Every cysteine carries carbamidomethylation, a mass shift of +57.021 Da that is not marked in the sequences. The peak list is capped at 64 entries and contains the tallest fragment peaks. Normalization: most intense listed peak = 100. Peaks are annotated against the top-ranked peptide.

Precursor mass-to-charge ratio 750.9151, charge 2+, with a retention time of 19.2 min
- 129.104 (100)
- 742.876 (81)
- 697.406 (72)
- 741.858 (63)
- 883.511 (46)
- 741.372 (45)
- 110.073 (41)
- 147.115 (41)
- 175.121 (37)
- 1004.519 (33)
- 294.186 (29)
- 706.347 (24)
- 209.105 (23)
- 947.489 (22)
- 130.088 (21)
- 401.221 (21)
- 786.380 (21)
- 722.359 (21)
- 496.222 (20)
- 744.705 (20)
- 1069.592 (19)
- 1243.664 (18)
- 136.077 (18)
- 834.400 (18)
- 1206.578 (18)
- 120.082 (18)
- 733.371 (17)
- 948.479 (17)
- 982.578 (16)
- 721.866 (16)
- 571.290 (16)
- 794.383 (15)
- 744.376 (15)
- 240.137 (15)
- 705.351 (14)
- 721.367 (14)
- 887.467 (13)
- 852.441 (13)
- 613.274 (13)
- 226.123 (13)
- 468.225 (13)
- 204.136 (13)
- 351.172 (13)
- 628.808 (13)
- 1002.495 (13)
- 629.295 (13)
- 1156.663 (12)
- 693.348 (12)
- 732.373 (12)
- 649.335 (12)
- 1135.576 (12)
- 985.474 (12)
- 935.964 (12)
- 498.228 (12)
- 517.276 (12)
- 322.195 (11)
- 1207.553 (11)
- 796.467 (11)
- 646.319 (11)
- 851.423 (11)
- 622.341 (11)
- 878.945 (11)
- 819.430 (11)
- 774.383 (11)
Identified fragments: 175.121 = y1, 401.221 = y3, 697.406 = y6, 796.467 = y7, 883.511 = y8, 982.578 = y9, 1069.592 = y10, 1156.663 = y11, 1243.664 = y12, 622.341 = y12++, 705.351 = b8, 240.137 = b3-H2O
First choice: GSISSSVSVPAKPER
Probability correct: 0.99
Modified residues: none
Molecular formula: C63H109N19O23
Monoisotopic mass: 1499.7944 Da
Precursor error: +14.2 ppm
Matched intensity: 21%
From protein: Zinc finger CCCH domain-containing protein 14 (ZC3H14, Q6PJT7)
Residues: 326-340
Taxon: Homo sapiens
Measured neutral mass: 1499.816 Da
Residues whose order the peaks leave open: G1-I3, P10-K12, P13-E14

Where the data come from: The sample under study is from Homo sapiens. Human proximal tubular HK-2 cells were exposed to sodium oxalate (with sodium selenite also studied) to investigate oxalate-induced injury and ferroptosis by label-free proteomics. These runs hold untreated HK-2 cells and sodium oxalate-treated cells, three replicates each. Sample details: strain: HK-2; material: cells. Digestion protease: trypsin. The instrument in this experiment was Q Exactive; ions were fragmented by HCD.